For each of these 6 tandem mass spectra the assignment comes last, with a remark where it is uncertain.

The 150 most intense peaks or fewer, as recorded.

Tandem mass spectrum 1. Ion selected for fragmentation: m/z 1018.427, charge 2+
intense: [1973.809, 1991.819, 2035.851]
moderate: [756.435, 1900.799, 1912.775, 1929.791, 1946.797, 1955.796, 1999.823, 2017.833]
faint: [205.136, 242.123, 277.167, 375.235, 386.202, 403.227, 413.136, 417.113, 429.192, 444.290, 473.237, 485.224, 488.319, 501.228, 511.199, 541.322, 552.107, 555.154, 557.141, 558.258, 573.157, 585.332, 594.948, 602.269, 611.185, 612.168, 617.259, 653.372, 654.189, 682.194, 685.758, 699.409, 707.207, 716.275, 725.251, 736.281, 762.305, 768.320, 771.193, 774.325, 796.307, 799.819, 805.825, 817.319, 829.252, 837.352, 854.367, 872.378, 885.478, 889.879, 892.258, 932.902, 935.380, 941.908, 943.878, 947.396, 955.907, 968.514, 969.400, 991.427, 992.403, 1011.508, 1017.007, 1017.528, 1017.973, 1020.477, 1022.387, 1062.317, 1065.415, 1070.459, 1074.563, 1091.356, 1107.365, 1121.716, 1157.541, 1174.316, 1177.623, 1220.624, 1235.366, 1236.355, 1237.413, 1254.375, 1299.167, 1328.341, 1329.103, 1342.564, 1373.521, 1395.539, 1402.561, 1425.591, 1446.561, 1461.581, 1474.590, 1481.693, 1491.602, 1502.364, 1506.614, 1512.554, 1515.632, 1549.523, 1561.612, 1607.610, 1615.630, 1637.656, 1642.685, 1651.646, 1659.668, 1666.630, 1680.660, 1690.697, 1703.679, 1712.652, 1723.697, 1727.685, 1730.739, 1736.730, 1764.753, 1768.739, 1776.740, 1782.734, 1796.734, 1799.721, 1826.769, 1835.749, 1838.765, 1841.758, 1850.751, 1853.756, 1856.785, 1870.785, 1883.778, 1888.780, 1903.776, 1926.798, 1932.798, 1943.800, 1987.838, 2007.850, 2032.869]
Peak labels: none
Possible sequences: unknown
Precursor neutral mass: 2034.839 Da

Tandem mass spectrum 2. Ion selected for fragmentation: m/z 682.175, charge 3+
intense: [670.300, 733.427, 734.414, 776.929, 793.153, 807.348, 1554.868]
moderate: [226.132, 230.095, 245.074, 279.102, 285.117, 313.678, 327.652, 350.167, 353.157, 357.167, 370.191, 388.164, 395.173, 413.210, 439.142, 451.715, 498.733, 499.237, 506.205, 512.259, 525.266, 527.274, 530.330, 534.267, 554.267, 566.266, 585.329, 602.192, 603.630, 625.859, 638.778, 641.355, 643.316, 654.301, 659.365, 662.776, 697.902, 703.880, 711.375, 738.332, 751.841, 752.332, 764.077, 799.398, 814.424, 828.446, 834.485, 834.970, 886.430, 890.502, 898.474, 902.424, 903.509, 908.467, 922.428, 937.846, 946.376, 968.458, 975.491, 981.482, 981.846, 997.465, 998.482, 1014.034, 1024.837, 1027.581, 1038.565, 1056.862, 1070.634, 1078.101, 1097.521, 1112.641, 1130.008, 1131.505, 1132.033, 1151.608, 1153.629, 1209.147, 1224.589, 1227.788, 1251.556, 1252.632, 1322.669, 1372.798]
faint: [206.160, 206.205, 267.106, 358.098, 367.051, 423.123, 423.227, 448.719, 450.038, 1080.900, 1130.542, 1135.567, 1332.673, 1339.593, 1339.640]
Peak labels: none
Possible sequences: no confident match
Precursor neutral mass: 2043.503 Da

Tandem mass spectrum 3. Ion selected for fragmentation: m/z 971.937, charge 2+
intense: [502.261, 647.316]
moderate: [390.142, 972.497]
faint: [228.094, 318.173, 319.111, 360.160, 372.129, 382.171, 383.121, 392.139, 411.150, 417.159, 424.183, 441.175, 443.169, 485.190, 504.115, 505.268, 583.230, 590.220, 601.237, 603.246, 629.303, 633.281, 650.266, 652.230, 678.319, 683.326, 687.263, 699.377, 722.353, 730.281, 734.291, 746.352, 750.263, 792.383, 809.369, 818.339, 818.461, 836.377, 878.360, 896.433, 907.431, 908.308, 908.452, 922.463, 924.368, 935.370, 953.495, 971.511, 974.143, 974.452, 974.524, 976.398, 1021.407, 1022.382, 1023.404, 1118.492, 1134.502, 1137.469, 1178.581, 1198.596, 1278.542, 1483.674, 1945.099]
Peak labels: none
Possible sequences: unidentified
Precursor neutral mass: 1941.859 Da

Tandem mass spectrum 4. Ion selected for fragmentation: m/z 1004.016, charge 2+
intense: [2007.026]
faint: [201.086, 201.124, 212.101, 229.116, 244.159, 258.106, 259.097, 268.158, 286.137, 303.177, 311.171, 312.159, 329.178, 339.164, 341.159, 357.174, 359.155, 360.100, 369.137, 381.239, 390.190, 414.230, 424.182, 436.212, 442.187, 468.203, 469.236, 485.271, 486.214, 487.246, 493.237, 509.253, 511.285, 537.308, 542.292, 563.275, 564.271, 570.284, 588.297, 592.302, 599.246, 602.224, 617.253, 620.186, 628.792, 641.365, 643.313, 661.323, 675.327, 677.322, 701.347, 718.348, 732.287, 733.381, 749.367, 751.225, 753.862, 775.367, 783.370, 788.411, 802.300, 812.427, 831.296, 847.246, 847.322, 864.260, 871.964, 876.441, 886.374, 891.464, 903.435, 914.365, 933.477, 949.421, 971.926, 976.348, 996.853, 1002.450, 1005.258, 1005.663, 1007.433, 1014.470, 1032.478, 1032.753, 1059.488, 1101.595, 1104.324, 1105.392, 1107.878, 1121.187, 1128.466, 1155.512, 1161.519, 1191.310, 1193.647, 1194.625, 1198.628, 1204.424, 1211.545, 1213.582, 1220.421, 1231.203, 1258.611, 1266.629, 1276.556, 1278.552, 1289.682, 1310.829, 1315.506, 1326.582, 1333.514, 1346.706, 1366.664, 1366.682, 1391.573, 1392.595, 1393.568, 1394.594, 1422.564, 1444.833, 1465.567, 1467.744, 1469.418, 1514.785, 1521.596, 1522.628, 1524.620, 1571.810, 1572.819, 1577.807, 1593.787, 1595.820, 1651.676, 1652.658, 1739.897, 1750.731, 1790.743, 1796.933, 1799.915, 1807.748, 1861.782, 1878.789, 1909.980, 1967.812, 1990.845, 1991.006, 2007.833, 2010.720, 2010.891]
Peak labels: none
Possible sequences: no confident match
Precursor neutral mass: 2006.017 Da

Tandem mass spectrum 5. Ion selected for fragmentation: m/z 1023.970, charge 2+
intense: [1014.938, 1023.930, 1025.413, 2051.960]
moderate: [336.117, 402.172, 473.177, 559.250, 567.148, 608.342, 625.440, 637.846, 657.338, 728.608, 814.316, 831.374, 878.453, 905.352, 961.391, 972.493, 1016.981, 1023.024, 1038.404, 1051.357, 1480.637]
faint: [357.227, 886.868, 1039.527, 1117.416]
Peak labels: none
Possible sequences: no reliable match
Precursor neutral mass: 2045.925 Da

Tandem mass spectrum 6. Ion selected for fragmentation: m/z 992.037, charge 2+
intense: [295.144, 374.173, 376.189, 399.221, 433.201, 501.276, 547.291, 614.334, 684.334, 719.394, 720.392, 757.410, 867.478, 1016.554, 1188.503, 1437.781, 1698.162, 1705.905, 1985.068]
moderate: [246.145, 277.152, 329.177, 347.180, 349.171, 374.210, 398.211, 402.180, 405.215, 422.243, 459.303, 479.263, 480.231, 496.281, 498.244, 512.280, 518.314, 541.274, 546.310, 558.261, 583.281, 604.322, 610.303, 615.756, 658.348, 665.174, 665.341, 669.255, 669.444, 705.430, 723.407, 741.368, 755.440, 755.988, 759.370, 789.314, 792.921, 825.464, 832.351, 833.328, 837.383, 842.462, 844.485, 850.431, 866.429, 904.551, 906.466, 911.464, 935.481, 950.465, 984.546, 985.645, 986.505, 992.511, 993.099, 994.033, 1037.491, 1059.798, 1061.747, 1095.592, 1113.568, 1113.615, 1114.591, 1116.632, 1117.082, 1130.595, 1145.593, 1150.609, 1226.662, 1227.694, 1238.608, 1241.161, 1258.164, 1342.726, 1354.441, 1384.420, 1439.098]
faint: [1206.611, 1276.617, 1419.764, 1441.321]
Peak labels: none
Possible sequences: no confident match
Precursor neutral mass: 1982.059 Da

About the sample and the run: Species of origin: Mus musculus. Protease: trypsin. Instrument for these spectra: timsTOF Pro. Peaks come from MaxQuant's processed lists, in which most multiply charged fragments are given as 1+.